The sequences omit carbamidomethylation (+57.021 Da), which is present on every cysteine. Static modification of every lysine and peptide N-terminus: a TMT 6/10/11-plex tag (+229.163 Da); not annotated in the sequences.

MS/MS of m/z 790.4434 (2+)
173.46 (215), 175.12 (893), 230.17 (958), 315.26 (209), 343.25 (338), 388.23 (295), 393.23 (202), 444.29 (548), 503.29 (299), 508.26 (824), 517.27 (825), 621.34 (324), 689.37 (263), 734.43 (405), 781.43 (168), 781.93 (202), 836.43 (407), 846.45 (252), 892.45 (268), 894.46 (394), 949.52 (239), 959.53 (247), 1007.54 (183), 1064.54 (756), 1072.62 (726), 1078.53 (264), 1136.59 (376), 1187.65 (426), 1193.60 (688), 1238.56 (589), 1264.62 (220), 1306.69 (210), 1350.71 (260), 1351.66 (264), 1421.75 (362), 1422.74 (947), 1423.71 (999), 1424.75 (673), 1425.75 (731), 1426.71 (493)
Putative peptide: YDLLCLEGLVR, firm
Mods: only the fixed ones
Error: +5.1 ppm
Intensity explained: 45%
Bond coverage: 10 of 10
Source protein: Phenylalanine--tRNA ligase beta subunit (FARSB, Q9NSD9)
Protein positions: 72-82
Measured neutral mass: 1578.872 Da
Identified fragments:
- cleaved tag, 230.17
- y1, 175.12
- b2, 508.26
- y9, 1072.62
- b8, 1193.60
- y4, 444.29
- y10, 1187.65
- b4, 734.43
- b5, 894.46
- b7, 1136.59
- b3, 621.34
- y7, 846.45
- y8, 959.53
- b9, 1306.69
- b1, 393.23
- parent-NH3²⁺, 781.93
- b6, 1007.54
- parent-H2O²⁺, 781.43
Likely co-fragmented peptide: LCWFLDEAAAR/2 at m/z 790.91, with y4 388.23, b2 503.29, y5 517.27, b3 689.37, b4 836.43, y8 892.45, b5 949.52, b6 1064.54, y9 1078.53, y10 1238.56, b8 1264.62

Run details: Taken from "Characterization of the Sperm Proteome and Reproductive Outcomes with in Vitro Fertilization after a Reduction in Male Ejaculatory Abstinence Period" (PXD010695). Sample source (organism): Homo sapiens. The sample: material: sperm from semen; clinical group: normal. Proteins were proteolysed with trypsin. Fragmentation was carried out by HCD, with Orbitrap Fusion as the instrument.